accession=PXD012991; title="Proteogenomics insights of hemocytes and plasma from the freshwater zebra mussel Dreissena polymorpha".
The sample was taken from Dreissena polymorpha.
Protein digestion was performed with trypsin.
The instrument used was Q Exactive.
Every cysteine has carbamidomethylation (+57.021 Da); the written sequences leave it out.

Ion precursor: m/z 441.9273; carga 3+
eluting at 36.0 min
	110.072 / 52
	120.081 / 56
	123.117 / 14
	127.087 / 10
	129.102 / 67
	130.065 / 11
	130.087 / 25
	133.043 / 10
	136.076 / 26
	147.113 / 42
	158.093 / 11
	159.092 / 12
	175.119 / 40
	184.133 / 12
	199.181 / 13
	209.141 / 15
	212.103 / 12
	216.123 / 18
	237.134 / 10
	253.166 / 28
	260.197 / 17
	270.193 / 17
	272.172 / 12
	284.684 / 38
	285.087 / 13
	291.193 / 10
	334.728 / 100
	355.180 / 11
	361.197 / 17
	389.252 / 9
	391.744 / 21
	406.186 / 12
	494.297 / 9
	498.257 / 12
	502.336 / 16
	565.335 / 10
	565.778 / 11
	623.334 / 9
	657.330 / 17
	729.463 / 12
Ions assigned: 110.072 H immonium | 120.081 F immonium | 158.093 y1-NH3 | 175.119 y1 | 270.193 y2-H2O | 355.180 b6++ | 361.197 b3 | 389.252 y3 | 498.257 b4 | 502.336 y4 | 729.463 y6
First choice: FGRHPNIITLR
Confidence: very strong, 99%
Modifications: none; Chemical formula: C60H98N20O14; Calculated monoisotopic mass: 1322.7571 Da; Backbone bonds with an ion: 7 of 10; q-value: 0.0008; Source protein: Ribosomal protein S6 kinase (DPMN_046043, A0A9D4I1X2); Residues: 464-474; Residues the ladder does not order: F1-R3, T9-L10